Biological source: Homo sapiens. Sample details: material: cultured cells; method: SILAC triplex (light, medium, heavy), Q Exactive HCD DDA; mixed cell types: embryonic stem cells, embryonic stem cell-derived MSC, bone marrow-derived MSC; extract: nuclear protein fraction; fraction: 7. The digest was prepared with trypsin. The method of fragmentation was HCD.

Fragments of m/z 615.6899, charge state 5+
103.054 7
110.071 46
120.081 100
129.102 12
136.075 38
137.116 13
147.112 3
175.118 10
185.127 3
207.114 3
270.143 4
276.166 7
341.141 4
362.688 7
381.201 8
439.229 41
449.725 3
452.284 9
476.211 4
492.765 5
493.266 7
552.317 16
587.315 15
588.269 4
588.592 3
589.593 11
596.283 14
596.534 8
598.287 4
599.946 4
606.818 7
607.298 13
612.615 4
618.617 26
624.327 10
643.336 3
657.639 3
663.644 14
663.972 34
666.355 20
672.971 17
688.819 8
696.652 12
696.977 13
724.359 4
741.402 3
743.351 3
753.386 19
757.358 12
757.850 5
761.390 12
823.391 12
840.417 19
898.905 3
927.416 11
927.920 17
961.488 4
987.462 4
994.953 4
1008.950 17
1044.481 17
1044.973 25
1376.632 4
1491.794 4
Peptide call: RLSTEHSSVSEYHPADGYAFSSNIYTR
How sure: secure
Alternative assignments: none close
Modifications: none | Elemental formula: C134H196N38O46 | Precursor error: -1.1 ppm | Backbone bonds with an ion: 17 of 26 | Protein's organism: Homo sapiens | Measured neutral mass: 3073.413 Da | Residues the ladder does not order: R1-E5, V9-E11, P14-D16
Assignments:
mz,ion
175.12,y_1
276.17,y_2
439.23,y_3
552.32,y_4
666.36,y_5
753.39,y_6
840.42,y_7
587.32,b_5
724.36,b_6
362.69,b_6^2+
449.73,b_8^2+
607.30,b_11^2+
1376.63,b_12
688.82,b_12^2+
757.36,b_13^2+
898.91,b_16^2+
927.42,b_17^2+
618.62,b_17^3+
1008.95,b_18^2+
672.97,b_18^3+
1044.48,b_19^2+
696.65,b_19^3+
823.39,y_7-NH3
598.29,b_11-H2O^2+
110.07,imm. H
120.08,imm. F
136.08,imm. Y
927.92,b_17^2+ 13C